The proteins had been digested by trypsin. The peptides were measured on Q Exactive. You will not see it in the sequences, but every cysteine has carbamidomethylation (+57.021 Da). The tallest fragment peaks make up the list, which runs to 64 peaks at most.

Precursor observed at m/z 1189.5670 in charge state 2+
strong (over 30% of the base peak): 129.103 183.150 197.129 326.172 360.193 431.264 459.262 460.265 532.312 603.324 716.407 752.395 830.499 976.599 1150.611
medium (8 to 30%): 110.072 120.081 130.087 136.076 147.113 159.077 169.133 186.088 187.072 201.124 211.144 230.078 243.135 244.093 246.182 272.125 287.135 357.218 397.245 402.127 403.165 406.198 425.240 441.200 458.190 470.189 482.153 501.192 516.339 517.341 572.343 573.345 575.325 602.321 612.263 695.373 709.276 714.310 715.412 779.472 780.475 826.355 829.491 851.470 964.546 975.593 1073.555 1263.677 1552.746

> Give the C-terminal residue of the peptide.
K, that is, lysine.

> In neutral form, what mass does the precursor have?
2377.119 Da, calculated as (m/z − 1.00728) × 2.

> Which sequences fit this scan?
GDNDPLDVCEIGELVGYTGQVK (prob. 99%)

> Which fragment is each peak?
y1 +K 147.113, y2 +V 246.182, y4 +GQ 431.264, y5 +T 532.312, y6 +Y 695.373, y7 +G 752.395, y8 +V 851.470, y9 +L 964.546, y11 +GE 1150.611, b4 402.127, b6 +PL 612.263, b8 +DV 826.355, y1-H2O 129.103, y1-NH3 130.087, y3-NH3 357.218, b5-NH3 482.153, b7-H2O 709.276, TGQ internal 287.135, DPL internal 326.172, CEI internal 403.165, PLDV internal 425.240, DPLD internal 441.200, PLDVCE internal 714.310, imm Y 136.076

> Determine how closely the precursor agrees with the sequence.
The m/z calculates to 1189.5627, so the error is +3.7 ppm.

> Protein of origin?
Inorganic pyrophosphatase (ipp-1, Q6MVH7), residues 117 to 138.

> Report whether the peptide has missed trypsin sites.
Count: 0.